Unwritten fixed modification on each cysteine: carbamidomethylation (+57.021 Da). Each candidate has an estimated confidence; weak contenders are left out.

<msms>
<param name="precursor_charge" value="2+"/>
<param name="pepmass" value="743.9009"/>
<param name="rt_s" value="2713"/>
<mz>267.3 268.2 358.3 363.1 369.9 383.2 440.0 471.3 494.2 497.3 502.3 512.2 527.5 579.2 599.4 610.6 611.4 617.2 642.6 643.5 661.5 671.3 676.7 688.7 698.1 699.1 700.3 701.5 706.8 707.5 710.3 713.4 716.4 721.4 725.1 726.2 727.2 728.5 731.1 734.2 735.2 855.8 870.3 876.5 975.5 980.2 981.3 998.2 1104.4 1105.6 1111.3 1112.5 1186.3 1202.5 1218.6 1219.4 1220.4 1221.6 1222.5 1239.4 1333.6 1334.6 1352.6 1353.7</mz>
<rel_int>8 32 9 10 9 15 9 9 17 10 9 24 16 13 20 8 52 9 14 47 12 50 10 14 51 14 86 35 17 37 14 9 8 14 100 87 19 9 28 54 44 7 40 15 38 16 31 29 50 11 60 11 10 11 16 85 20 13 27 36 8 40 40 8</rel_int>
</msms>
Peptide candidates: {"K(+6.02)LQIQCVVEDDK(+6.02)": "very high"}
Mods: a heavy SILAC label on K1 and a heavy SILAC label on K12
Formula: C50[13C]12H107N17O22S
Calculated monoisotopic mass: 1485.7900 Da
Precursor error: -1.8 ppm
Share of listed intensity explained: 43%
Bond coverage: 11 of 11
Neutral mass: 1485.787 Da
Residues the ladder does not order: none
Interpreted peaks:
mz,ion
268.2,y2
383.2,y3
512.2,y4
611.4,y5
710.3,y6
870.3,y7
998.2,y8
1111.3,y9
1239.4,y10
1352.6,y11
676.7,y11++
617.2,b5
876.5,b7
975.5,b8
1104.4,b9
1219.4,b10
610.6,b10++
1334.6,b11
494.2,y4-H2O
1222.5,y10-NH3
358.3,b3-H2O
471.3,b4-H2O
599.4,b5-H2O
1202.5,b10-NH3
1105.6,b9 isotope
1220.4,b10 isotope
1353.7,y11 isotope

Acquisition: The sample material stems from Mus musculus. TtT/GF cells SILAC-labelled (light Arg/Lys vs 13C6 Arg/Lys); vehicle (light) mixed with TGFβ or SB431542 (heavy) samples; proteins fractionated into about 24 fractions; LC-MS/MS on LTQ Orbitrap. Sample conditions: strain: TtT/GF; material: cultured cells; silac mix: vehicle (light) and TGFβ (heavy); fraction: fraction 6. The sample was digested using trypsin. Acquired on LTQ Orbitrap. Fragment masses are of low resolution, good to about 0.5 m/z.